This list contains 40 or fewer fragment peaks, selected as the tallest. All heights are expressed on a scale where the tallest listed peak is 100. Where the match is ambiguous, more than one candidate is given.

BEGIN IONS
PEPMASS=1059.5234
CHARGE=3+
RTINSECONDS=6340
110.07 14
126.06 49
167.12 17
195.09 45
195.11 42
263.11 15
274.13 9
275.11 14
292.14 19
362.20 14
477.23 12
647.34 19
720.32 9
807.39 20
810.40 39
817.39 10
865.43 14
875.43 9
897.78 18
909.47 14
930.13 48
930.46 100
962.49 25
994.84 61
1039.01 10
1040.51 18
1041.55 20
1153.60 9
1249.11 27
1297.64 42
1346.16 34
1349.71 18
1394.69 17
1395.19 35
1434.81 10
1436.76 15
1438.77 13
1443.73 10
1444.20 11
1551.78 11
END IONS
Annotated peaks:
  362.20 y3
  477.23 y4
  647.34 y6
  810.40 y7
  909.47 y8
  1040.51 y9
  1153.60 y10
  1349.71 y12
  1436.76 y13
  1551.78 y14
  1039.01 y19 2+
  1249.11 y23 2+
  1297.64 y24 2+
  1346.16 y25 2+
  1394.69 y26 2+
  962.49 y27 3+
  994.84 y28 3+
  195.09 b2
  292.14 b3
  274.13 b3-H2O
  167.12 PP-CO internal
  195.11 PP internal
  110.07 imm(H)
  1395.19 y26 2+ 13C
First choice: GHPPPPPPPPEYGPHADSPVLMVYGLDQSK
Match confidence: 0.99
Modified residues: none | Chemical formula: C146H214N36O42S | Error: +1.5 ppm | Backbone bonds with an ion: 17 of 29 | Protein's organism: Homo sapiens | Neutral mass: 3175.548 Da | Residues the ladder does not order: G1-H2, P8-E11, Y12-A16, P19-V20, G25-L26, Q28-K30

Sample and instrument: The sample was obtained from Homo sapiens. The sample: material: cultured cells; method: SILAC triplex (light, medium, heavy), Q Exactive HCD DDA; mixed cell types: embryonic stem cells, embryonic stem cell-derived MSC, bone marrow-derived MSC; extract: chromatin-bound protein fraction; fraction: 4. Fragmented using HCD.